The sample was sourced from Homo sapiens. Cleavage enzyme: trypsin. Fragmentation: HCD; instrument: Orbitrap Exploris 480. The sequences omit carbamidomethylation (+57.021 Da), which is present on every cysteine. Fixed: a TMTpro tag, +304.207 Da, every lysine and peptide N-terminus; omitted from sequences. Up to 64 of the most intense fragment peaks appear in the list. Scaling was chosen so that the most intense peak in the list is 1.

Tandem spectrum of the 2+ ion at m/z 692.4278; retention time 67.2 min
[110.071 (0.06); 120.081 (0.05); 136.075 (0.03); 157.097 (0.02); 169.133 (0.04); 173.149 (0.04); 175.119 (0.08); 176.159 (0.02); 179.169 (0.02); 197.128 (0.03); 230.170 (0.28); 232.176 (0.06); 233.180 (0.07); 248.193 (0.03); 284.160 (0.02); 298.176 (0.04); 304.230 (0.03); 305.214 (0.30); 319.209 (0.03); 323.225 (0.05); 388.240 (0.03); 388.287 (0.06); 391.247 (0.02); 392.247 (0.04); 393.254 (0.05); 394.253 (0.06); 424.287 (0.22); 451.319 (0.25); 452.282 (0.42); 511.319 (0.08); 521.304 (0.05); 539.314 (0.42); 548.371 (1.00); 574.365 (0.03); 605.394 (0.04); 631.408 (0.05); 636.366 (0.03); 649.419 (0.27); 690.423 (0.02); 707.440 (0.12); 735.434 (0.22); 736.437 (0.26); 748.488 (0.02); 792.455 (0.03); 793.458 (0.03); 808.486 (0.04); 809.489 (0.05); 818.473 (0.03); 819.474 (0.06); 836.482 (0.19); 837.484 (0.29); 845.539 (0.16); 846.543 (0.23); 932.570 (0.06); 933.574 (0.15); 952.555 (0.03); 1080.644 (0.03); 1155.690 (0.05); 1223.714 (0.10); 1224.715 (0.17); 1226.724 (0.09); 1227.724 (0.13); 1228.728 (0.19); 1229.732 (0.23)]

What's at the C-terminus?
Lysine, i.e. K.

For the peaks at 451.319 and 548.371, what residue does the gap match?
It works out to 97.052, which fits proline (P) (residue mass 97.053).

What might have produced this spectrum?
FSPVTPK
Conf.: 99%

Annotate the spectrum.
imm(F)	120.08
int PV-CO	169.13
int PV	197.13
int SPV	284.16
int PVT	298.18
whole tag	305.21
a1	424.29
y1	451.32
b1	452.28
a2	511.32
b2-H2O	521.30
b2	539.31
y2	548.37
y3-H2O	631.41
b3	636.37
y3	649.42
a4	707.44
b4	735.43
y4	748.49
a5	808.49
b5-H2O	818.47
b5	836.48
y5	845.54
y6	932.57